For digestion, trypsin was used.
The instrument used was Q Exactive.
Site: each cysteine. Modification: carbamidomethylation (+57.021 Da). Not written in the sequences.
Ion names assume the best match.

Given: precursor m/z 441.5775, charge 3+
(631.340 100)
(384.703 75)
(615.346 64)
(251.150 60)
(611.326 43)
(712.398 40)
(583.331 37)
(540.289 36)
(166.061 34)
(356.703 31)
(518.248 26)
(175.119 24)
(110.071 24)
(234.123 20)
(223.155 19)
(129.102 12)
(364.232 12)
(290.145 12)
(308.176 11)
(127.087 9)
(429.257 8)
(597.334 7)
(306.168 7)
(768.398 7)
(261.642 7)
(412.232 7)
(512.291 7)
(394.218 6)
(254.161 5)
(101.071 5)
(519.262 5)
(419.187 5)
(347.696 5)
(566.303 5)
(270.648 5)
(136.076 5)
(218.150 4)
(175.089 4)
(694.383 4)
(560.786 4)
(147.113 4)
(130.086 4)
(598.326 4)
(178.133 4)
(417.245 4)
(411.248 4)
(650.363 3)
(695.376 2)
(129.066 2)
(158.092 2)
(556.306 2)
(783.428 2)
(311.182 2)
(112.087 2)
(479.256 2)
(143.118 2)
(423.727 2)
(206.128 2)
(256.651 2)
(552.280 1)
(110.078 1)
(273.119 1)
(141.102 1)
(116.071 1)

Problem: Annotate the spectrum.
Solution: y5 = 615.346; b6 = 611.326; y6 = 712.398; a6 = 583.331; b5 = 540.289; y6^2 = 356.703; y1 = 175.119; y5^2 = 308.176; y5-H2O = 597.334; b6^2 = 306.168; b5-H2O^2 = 261.642; b4 = 412.232; a5 = 512.291; b4-H2O = 394.218; b2 = 254.161; Q immonium = 101.071; y6-H2O^2 = 347.696; b5^2 = 270.648; y6-H2O = 694.383; y3 = 417.245; y6-NH3 = 695.376; y1-NH3 = 158.092; y7 = 783.428; b3 = 311.182; R-NH3 immonium = 112.087; internal PGTQAP = 552.280

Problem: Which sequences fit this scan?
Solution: RPGTQAPPTLER
Estimated probability: 99%
Another precursor seems to contribute: IHLVEDR (2+, m/z 441.25): b2 = 251.150; y2 = 290.145; b3 = 364.232; y3 = 419.187; y5 = 631.340; y6 = 768.398